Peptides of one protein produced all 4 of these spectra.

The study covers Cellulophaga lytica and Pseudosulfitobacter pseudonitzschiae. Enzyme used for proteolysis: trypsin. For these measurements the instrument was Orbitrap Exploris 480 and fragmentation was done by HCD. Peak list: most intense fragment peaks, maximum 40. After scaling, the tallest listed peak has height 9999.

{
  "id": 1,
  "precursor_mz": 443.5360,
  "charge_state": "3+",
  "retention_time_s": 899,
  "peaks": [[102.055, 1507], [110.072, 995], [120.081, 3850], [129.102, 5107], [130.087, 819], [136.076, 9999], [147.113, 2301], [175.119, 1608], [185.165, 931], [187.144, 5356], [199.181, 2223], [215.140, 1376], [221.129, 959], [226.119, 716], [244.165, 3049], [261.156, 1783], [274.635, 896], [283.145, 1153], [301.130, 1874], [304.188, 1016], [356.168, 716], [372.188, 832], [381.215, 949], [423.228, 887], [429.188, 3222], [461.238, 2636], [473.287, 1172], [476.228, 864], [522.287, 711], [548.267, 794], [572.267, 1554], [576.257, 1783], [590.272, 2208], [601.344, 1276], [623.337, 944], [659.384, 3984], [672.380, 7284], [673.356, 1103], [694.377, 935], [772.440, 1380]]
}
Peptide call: YHQFYEAENK 0.99
Peaks accounted for: {"E immonium": 102.055, "H immonium": 110.072, "F immonium": 120.081, "y1-H2O": 129.102, "y1-NH3": 130.087, "Y immonium": 136.076, "y1": 147.113, "y2": 261.156, "b2": 301.130, "y3-H2O": 372.188, "b3": 429.188, "y4": 461.238, "y5-H2O": 572.267, "b4": 576.257}

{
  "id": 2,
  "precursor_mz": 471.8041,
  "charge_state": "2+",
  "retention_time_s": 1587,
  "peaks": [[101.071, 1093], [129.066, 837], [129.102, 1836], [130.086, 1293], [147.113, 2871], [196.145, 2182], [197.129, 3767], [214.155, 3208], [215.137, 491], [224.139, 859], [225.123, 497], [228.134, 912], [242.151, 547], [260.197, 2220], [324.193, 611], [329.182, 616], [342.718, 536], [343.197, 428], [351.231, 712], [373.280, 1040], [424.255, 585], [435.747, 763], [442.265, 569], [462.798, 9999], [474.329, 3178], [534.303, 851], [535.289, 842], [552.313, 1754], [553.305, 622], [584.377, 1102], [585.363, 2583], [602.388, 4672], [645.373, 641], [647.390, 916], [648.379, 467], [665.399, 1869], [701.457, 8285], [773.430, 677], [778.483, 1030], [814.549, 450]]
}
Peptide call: QIVQTLLK 0.99
Peaks accounted for: {"a1": 101.071, "y1-H2O": 129.102, "y1-NH3": 130.086, "y1": 147.113, "int TL-H2O": 197.129, "a2": 214.155, "int TL": 215.137, "b2-H2O": 224.139, "b2-NH3": 225.123, "int VQ": 228.134, "b2": 242.151, "y2": 260.197, "b3-NH3": 324.193, "int VQT": 329.182, "y6-NH3 2+": 342.718, "int QTL": 343.197, "y6 2+": 351.231, "y3": 373.280, "int IVQT": 442.265, "p-H2O 2+": 462.798, "y4": 474.329, "b5-H2O": 552.313, "y5-H2O": 584.377, "y5-NH3": 585.363, "y5": 602.388, "b6-H2O": 665.399, "y6": 701.457, "b7-H2O": 778.483}

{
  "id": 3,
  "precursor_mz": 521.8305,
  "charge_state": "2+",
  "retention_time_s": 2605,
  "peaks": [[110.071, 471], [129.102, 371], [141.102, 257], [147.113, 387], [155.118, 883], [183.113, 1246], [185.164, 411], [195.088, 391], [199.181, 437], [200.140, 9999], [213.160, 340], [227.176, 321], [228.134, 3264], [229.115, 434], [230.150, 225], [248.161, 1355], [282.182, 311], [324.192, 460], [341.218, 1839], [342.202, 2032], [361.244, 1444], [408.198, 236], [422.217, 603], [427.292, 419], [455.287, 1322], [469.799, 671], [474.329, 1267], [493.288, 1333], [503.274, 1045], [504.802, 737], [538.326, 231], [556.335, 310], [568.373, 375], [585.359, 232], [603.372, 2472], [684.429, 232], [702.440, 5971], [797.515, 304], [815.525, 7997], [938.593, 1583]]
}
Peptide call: NLLVEILTK 0.99
Peaks accounted for: {"y1-H2O": 129.102, "y1": 147.113, "int LV-CO": 185.164, "int LL-CO": 199.181, "a2": 200.140, "int LV": 213.160, "int LL": 227.176, "b2": 228.134, "y2-H2O": 230.150, "y2": 248.161, "b3-NH3": 324.192, "b3": 341.218, "int LVE": 342.202, "y3": 361.244, "int LLVE": 455.287, "y4": 474.329, "y5-H2O": 585.359, "y5": 603.372, "y6-H2O": 684.429, "y6": 702.440, "y7-H2O": 797.515, "y7": 815.525}

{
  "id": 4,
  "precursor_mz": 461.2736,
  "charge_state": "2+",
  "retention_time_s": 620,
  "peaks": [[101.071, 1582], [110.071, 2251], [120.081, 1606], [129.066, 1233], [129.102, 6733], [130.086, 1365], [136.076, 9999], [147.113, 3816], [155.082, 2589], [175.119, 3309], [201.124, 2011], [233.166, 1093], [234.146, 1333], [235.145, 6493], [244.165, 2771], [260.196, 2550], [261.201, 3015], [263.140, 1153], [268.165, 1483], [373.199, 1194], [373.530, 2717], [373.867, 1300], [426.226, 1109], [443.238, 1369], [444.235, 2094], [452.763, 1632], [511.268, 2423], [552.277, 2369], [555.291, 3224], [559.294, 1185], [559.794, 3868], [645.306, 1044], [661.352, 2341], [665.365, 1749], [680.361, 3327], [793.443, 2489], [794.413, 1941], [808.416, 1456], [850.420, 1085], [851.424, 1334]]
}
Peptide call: KLTTYAPK 0.99
Peaks accounted for: {"y1-H2O": 129.102, "y1-NH3": 130.086, "Y immonium": 136.076, "y1": 147.113, "y2": 244.165, "p-NH3 2+": 452.763, "b6-NH3": 661.352, "y6": 680.361, "y7": 793.443}

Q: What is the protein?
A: GTP cyclohydrolase 1 type 2 homolog (Celly_0592, F0RAN4, Cellulophaga lytica).

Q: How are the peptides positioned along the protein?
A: KLTTYAPK (134-141), QIVQTLLK (210-217), YHQFYEAENK (310-319), NLLVEILTK (336-344).

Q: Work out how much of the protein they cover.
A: Out of 364 residues, 35; that is 10%.